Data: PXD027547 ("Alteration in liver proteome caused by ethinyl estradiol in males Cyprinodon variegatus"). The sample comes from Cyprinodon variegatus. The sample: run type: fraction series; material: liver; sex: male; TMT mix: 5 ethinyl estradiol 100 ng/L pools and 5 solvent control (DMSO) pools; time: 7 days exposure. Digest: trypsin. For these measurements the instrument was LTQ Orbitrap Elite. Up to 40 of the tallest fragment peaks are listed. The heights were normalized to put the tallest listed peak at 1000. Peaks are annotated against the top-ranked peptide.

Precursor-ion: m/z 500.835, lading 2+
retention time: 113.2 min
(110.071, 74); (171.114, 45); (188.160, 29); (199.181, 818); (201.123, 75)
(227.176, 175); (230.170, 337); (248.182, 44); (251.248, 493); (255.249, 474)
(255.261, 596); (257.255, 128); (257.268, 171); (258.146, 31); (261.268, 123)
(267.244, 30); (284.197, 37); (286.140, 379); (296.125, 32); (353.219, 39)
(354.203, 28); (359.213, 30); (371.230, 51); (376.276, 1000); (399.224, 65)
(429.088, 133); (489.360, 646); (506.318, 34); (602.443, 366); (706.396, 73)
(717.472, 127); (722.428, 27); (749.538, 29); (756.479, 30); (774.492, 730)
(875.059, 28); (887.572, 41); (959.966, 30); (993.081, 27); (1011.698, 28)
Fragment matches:
376.276 y1 +K(+229.16)
489.360 y2 +I
602.443 y3 +L
717.472 y4 +D
774.492 y5 +G
887.572 y6 +L
227.176 b2 +LL
284.197 b3 +G
399.224 b4 +D
756.479 y5-H2O
199.181 a2
371.230 a4
171.114 int LG
286.140 int LGD
230.170 intact tag
Hits:
- LLGDLIK(+229.16) (0.99)
Chemical formula: C44[13C]4H86N9[15N]O12; Calculated monoisotopic mass: 999.6531 Da; Bonds covered: 6 of 6; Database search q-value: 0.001; Measured neutral mass: 999.655 Da